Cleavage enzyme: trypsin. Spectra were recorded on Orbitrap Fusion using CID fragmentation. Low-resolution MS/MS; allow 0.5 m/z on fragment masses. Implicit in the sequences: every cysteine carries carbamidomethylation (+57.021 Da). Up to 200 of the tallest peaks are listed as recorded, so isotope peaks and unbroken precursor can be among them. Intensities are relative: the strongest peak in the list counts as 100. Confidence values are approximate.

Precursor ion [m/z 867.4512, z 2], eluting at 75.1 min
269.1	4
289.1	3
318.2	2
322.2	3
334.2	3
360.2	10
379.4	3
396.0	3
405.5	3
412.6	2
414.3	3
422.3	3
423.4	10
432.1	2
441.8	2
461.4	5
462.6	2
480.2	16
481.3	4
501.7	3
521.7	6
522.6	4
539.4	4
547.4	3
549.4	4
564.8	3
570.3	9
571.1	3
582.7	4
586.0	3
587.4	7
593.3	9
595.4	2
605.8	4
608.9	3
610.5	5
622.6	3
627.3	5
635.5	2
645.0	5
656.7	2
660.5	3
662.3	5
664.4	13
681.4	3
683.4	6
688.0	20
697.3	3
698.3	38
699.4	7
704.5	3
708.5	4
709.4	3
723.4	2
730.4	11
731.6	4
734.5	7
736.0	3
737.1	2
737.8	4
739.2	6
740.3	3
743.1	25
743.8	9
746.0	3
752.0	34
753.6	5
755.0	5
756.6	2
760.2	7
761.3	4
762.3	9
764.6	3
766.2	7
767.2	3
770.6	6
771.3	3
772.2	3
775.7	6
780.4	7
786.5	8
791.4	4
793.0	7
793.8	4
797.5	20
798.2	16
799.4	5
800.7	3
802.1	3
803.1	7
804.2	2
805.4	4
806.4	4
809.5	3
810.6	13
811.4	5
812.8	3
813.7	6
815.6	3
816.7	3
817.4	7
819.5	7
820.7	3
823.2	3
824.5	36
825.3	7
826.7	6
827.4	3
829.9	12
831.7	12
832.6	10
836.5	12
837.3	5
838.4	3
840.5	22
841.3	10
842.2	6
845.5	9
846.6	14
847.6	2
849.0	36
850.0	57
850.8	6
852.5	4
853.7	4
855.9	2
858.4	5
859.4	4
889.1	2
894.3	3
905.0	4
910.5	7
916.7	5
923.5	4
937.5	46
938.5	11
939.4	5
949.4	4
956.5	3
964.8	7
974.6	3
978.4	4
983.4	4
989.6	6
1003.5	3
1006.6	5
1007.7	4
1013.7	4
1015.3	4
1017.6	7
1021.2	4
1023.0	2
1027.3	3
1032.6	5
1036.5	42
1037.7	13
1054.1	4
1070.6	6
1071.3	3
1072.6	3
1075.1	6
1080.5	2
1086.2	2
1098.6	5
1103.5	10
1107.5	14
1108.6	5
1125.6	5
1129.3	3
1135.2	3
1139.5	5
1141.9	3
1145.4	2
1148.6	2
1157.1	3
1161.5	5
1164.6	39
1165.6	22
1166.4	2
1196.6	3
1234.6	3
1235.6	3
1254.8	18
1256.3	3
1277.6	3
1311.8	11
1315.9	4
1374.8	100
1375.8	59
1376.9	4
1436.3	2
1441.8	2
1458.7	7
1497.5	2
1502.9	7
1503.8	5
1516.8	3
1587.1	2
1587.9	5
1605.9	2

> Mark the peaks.
1374.8 y13; 1375.8 y13 isotope; 937.5 y8; 1036.5 y9; 1164.6 y11; 698.3 b7; 824.5 y7; 752.0 y14++; 743.1 y14-H2O++; 1165.6 y11 isotope; 797.5 b8; 688.0 y13++; 1254.8 b12; 480.2 y4; 1107.5 y10; 664.4 y6; 1037.7 y9 isotope; 1311.8 b13; 938.5 y8 isotope; 360.2 b3; 593.3 y5; 570.3 b5; 1458.7 b14; 910.5 b9; 699.4 b7 isotope; 825.3 y7 isotope; 1502.9 y14; 1070.6 b10; 1503.8 y14 isotope; 627.3 b6; 1108.6 y10 isotope; 481.3 y4 isotope; 571.1 b5 isotope; 681.4 b7-NH3

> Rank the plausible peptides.
ACQPLGAVLCALGFEK
How sure: near certain

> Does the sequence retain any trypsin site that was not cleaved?
Count: 0.

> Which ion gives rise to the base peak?
The ion observed at m/z 1374.8 is y13. It represents the last 13 residues (PLGAVLCALGFEK), charge 1+.

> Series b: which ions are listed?
b3, b5, b6, b7, b8, b9, b10, b12, b13 and b14.

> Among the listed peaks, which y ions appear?
y4, y5, y6, y7, y8, y9, y10, y11, y13 and y14.